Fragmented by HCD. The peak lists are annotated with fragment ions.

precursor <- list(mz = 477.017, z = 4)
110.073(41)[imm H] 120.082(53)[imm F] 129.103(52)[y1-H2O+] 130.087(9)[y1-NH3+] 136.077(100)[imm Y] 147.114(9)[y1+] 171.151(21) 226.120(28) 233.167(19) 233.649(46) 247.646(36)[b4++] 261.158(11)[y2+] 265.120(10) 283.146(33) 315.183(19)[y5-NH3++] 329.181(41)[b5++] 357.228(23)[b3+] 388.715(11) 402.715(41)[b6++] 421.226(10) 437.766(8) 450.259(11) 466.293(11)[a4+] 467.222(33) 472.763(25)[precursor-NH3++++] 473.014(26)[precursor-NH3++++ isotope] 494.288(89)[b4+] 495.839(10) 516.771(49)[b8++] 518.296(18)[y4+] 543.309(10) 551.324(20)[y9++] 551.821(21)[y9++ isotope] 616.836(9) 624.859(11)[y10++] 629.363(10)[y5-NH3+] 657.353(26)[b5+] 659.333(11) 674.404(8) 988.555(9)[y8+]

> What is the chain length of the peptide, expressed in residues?
15 residues long.

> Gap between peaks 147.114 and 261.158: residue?
Difference 114.044, in line with asparagine (N) (residue mass 114.043).

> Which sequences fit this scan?
RVTHYFIDLNKKENK
Estimated confidence: high, 99%

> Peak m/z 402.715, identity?
The peak at m/z 402.715 comes from b6++, that is, the first 6 residues (RVTHYF), charge 2+.